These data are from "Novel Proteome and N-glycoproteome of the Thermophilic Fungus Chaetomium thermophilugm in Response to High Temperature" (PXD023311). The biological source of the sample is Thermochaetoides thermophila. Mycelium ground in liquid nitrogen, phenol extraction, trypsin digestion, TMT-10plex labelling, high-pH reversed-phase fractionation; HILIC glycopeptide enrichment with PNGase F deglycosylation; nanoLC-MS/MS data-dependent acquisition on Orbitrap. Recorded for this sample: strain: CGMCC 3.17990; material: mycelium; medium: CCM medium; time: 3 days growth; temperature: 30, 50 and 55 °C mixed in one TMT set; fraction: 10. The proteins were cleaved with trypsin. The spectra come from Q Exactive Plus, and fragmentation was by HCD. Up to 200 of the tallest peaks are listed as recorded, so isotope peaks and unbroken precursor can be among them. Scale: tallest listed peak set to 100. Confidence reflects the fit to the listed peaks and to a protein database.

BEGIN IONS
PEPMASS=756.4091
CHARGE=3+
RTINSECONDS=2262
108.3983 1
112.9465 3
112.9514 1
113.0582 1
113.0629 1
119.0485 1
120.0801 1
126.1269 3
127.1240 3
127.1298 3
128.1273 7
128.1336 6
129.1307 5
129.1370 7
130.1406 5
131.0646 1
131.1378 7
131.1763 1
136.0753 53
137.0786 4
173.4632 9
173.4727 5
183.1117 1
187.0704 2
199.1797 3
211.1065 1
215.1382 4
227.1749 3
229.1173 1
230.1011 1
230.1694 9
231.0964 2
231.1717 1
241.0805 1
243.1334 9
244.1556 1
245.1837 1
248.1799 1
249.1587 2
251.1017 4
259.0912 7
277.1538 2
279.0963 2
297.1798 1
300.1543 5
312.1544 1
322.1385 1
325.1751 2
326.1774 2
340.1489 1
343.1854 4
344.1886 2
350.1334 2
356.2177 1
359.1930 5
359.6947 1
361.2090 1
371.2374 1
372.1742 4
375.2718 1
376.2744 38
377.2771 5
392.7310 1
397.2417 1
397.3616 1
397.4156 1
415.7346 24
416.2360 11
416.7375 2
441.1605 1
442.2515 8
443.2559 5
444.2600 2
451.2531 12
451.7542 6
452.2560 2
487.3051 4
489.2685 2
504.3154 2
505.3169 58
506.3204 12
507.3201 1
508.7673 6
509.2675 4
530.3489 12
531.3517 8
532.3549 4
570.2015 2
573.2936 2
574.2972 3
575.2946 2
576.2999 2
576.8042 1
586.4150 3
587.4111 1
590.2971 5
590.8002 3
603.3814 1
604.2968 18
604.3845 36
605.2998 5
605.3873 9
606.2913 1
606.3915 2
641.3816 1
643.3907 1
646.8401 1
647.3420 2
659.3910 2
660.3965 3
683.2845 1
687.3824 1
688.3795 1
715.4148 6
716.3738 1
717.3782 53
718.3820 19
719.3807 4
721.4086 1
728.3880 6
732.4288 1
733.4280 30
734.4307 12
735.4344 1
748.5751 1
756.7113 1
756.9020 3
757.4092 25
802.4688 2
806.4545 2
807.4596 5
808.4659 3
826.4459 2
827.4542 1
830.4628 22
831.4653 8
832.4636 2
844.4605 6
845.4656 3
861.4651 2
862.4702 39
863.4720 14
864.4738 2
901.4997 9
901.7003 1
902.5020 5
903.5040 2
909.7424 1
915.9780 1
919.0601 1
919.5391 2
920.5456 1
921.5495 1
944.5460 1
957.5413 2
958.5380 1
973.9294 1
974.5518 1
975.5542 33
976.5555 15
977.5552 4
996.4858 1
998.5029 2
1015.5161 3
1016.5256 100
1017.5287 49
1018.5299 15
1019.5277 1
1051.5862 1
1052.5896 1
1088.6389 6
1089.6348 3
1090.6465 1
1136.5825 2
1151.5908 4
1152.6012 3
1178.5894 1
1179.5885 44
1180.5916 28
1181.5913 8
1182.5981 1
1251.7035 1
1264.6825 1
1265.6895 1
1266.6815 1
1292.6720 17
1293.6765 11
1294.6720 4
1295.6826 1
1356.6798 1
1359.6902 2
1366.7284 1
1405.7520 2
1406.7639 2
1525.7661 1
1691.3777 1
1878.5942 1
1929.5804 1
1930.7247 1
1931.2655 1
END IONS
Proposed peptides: {"[TMT6plex]-MGADLIADYIIEEVEK[TMT6plex]": 0.99}
Elemental formula: C96[13C]8H169N19[15N]2O32S
Calculated mass: 2266.2172 Da
Error: -5.2 ppm
Matched intensity: 77%
Bonds covered: 14 of 15
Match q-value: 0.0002
Protein match: Trehalose synthase-like protein (CTHT_0019540, G0S338)
Neutral mass: 2266.205 Da
Matched peaks: b8 = 1016.5256 | y2 = 505.3169 | imm(Y) = 136.0753 | b5 = 717.3782 | b8 isotope = 1017.5287 | b9 = 1179.5885 | y5 = 862.4702 | y1 = 376.2744 | y3 = 604.3845 | y6 = 975.5542 | y4 = 733.4280 | b9 isotope = 1180.5916 | b6 = 830.4628 | b5 isotope = 718.3820 | b4 = 604.2968 | b10 = 1292.6720 | y6 isotope = 976.5555 | b8 2nd isotope = 1018.5299 | y5 isotope = 863.4720 | y2 isotope = 506.3204 | y4 isotope = 734.4307 | b10 isotope = 1293.6765 | b7 = 901.4997 | internal IE = 243.1334 | y3 isotope = 605.3873 | whole tag = 230.1694 | b9 2nd isotope = 1181.5913 | b6 isotope = 831.4653 | reporter ion = 129.1370 | reporter ion = 131.1378 | reporter ion = 128.1273 | internal EE = 259.0912 | reporter ion = 128.1336 | y5-H2O = 844.4605 | y7 = 1088.6389 | y4-H2O = 715.4148 | y1 isotope = 377.2771 | reporter ion = 129.1307 | internal ADL = 300.1543 | b4 isotope = 605.2998 | b7 isotope = 902.5020 | reporter ion = 130.1406 | a9 = 1151.5908 | b10 2nd isotope = 1294.6720 | b5 2nd isotope = 719.3807 | y2-H2O = 487.3051 | internal IEE = 372.1742 | internal DY-CO = 251.1017 | imm(Y) isotope = 137.0786 | internal IE-CO = 215.1382 | y6 2nd isotope = 977.5552 | y7 isotope = 1089.6348 | reporter ion = 127.1240 | reporter ion = 127.1298 | reporter ion = 126.1269 | internal LI = 227.1749 | y5-H2O isotope = 845.4656 | a9 isotope = 1152.6012 | internal LI-CO = 199.1797 | b6 2nd isotope = 832.4636 | a4 = 576.2999 | internal YI-CO = 249.1587 | y5 2nd isotope = 864.4738 | internal EE-CO = 231.0964 | internal DY = 279.0963 | y3 2nd isotope = 606.3915 | y6-H2O = 957.5413 | a6 = 802.4688 | b7 2nd isotope = 903.5040 | internal ADY = 350.1334 | b11 isotope = 1406.7639 | b11 = 1405.7520 | internal AD = 187.0704 | b3 = 489.2685 | internal YI = 277.1538 | b9 3rd isotope = 1182.5981 | internal DL = 229.1173 | a10 = 1264.6825 | internal EE-H2O = 241.0805 | internal IIE = 356.2177 | y8 = 1251.7035 | a10 isotope = 1265.6895 | y6-H2O isotope = 958.5380 | b8 3rd isotope = 1019.5277 | whole tag isotope = 231.1717 | y9 = 1366.7284 | b10 3rd isotope = 1295.6826 | b1 = 361.2090 | y7 2nd isotope = 1090.6465 | y2 2nd isotope = 507.3201 | y4 2nd isotope = 735.4344 | y2-H2O++ = 244.1556